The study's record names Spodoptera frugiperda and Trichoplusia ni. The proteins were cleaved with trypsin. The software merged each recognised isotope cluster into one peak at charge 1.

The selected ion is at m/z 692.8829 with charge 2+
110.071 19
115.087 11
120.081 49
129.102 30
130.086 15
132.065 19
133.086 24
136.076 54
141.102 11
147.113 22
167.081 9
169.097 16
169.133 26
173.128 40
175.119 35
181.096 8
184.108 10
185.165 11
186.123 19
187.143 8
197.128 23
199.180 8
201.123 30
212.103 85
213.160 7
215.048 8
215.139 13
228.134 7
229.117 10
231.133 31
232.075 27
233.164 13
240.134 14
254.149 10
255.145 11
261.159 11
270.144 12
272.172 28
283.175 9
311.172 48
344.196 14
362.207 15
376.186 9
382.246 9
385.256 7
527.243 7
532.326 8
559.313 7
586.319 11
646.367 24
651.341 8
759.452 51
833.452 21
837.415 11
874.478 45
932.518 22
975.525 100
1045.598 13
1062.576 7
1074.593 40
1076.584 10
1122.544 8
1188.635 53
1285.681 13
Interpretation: VPNVTDINFLPR
Certainty: confident, 99%
PTMs: none; Calculated mass: 1383.7510 Da; Mass error: +0.1 ppm; Matched intensity: 58%; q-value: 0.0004; Residues the ladder does not order: none
Peaks accounted for: 975.525: y8, 212.103: PN internal, 1188.635: y10, 759.452: y6, 120.081: immonium F, 311.172: b3, 874.478: y7, 1074.593: y9, 173.128: VT-CO internal, 175.119: y1, 201.123: VT internal, 272.172: y2, 169.133: a2, 646.367: y5, 197.128: b2, 233.164: FL-CO internal, 1285.681: y11, 261.159: FL internal, 255.145: y2-NH3, 184.108: PN-CO internal, 229.117: DI internal, 283.175: a3, 532.326: y4, 385.256: y3, 527.243: PNVTD internal, 228.134: IN internal